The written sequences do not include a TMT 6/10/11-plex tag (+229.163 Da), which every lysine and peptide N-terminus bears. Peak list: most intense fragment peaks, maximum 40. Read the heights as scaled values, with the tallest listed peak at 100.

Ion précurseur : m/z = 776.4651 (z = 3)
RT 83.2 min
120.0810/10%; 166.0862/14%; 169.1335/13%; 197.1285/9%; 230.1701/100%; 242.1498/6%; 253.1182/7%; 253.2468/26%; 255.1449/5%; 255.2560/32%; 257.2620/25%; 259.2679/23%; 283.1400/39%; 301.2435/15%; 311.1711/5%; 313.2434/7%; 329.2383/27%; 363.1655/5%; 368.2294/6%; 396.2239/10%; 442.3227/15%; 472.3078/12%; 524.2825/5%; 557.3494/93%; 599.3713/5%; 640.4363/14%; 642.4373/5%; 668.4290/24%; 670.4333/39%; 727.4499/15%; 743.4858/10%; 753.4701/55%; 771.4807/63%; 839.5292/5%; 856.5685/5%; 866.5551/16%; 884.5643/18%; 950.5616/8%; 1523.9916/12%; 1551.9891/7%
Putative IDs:
  VLDLTIPVNKPGQLQSF	firm, 99%
Modifications: only the fixed ones
Molecular formula: C102[13C]8H181N23[15N]2O29
Precursor error: +2.9 ppm
Matched intensity: 79%
Cleavages seen: 9 of 16
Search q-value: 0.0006
Measured neutral mass: 2326.373 Da
Peptide ends: one end was not made by the enzyme
Order not fixed by the main ion series: P7-K10, P11-Q15
Annotated peaks: 166.0862 = y(1) | 253.1182 = y(2) | 329.2383 = b(1) | 442.3227 = b(2) | 557.3494 = b(3) | 670.4333 = b(4) | 771.4807 = b(5) | 884.5643 = b(6) | 1551.9891 = b(10) | 363.1655 = y(3)-H2O | 753.4701 = b(5)-H2O | 866.5551 = b(6)-H2O | 301.2435 = a(1) | 642.4373 = a(4) | 743.4858 = a(5) | 856.5685 = a(6) | 1523.9916 = a(10) | 169.1335 = int. PV-CO | 197.1285 = int. PV | 242.1498 = int. QL | 283.1400 = int. PGQ | 311.1711 = int. PVN | 396.2239 = int. PGQL | 472.3078 = int. NK | 524.2825 = int. PGQLQ | 668.4290 = int. PVNK | 120.0810 = imm(F) | 230.1701 = tag ion

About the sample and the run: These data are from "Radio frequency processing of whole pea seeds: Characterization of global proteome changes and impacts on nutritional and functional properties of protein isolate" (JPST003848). Taxon: Lathyrus oleraceus subsp. oleraceus. Sample conditions: material: seed protein isolate. Protein digestion was performed with trypsin. Acquisition instrument: Q Exactive.